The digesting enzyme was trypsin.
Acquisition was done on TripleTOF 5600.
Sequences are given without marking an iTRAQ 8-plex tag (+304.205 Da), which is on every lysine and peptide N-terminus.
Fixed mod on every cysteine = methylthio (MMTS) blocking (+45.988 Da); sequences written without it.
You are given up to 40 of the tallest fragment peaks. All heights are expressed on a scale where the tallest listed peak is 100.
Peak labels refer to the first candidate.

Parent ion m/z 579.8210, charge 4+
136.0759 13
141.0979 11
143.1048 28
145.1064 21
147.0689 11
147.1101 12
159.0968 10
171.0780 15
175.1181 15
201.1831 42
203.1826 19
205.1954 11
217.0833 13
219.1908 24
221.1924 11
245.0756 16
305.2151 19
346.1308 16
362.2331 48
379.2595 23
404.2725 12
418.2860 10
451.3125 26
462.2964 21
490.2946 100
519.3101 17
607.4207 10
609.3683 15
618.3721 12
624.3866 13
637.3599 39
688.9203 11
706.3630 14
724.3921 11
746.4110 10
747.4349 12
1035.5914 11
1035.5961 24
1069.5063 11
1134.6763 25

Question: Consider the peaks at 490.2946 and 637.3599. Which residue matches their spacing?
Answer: It works out to 147.0653, which fits phenylalanine (F) (residue mass 147.0684).

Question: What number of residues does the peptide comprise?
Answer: 15 amino acid residues.

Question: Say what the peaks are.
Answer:
ion	m/z
y1	175.1181
y2	607.4207
y6	1035.5961
y7	1134.6763
y8++	624.3866
y10++	746.4110
b1	362.2331
b2	490.2946
b3	637.3599
b4	724.3921
b7	1069.5063
a2	462.2964
a3	609.3683
int(TD)	217.0833
int(DE)	245.0756

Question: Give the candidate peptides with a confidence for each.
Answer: GQFSTDELVAEVEKR
Est. probability: 99%

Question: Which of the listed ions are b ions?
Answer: b1, b2, b3, b4 and b7.